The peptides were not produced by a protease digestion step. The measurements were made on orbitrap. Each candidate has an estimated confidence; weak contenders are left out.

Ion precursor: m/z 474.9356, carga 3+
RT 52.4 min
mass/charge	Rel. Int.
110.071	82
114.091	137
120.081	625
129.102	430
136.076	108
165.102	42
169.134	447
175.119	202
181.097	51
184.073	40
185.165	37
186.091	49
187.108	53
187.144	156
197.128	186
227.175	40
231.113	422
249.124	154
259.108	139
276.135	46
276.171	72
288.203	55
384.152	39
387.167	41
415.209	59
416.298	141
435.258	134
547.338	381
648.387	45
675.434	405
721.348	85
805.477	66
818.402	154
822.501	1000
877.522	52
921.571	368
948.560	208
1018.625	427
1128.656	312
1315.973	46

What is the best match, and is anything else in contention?
EFQPVFKMKIR
Assignment confidence: confident, 99%

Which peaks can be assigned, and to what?
imm(F) 120.081, int(PV-CO) 169.134, y1 175.119, int(PV) 197.128, a2 249.124, b2-H2O 259.108, int(FQ) 276.135, int(FK) 276.171, y2 288.203, b3-H2O 387.167, y3 416.298, y4 547.338, y5 675.434, y6-NH3 805.477, y6 822.501, y7 921.571, y8 1018.625

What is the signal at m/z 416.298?
m/z 416.298, ion y3, the last 3 residues (KIR), charge 1+.

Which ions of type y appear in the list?
y1, y2, y3, y4, y5, y6, y7 and y8.

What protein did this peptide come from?
HEAT repeat-containing protein 3 (HEATR3, Q7Z4Q2), residues 632 to 642.

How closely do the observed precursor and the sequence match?
With a calculated m/z of 474.9357, the error comes to -0.3 ppm.